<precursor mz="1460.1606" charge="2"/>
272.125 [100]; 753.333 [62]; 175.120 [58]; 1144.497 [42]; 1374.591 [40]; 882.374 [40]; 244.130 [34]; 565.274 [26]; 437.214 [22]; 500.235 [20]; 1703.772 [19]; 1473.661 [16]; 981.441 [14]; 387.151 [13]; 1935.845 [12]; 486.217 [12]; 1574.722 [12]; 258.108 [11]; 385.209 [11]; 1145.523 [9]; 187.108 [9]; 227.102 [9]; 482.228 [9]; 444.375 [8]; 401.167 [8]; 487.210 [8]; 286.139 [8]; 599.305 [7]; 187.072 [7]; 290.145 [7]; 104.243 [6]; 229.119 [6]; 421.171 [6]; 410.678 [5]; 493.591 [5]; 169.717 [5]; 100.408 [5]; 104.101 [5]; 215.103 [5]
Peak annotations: [(175.120, "y1"), (187.072, "int. GE"), (187.108, "int. DV-CO"), (215.103, "int. DV"), (229.119, "int. ID"), (244.130, "a3"), (258.108, "int. GEA"), (272.125, "b3"), (286.139, "int. VGE"), (290.145, "y2"), (385.209, "b4"), (401.167, "int. DVGE"), (437.214, "y3"), (482.228, "b5-H2O"), (500.235, "b5"), (565.274, "y4"), (599.305, "b6"), (753.333, "y6"), (882.374, "y7"), (981.441, "y8"), (1144.497, "y9"), (1374.591, "y11"), (1473.661, "y12"), (1574.722, "y13"), (1703.772, "y14"), (1935.845, "y16")]
Ranking:
1. DGVIDVGEAQTMETVTEYVEGMQFDR, 99%
Modified residues: none
Chemical formula: C123H191N31O47S2
Monoisotopic mass: 2918.2950 Da
Matched intensity: 86%
Bond coverage: 17 of 25
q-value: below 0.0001
Neutral mass: 2918.307 Da
Residues whose order the peaks leave open: D1-V3, G7-Q10, T11-M12, T16-E17, G21-M22

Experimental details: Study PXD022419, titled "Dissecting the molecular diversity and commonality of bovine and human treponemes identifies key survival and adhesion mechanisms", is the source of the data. Sample details: material: cell pellet. Proteolysis: trypsin. Instrument | Q Exactive.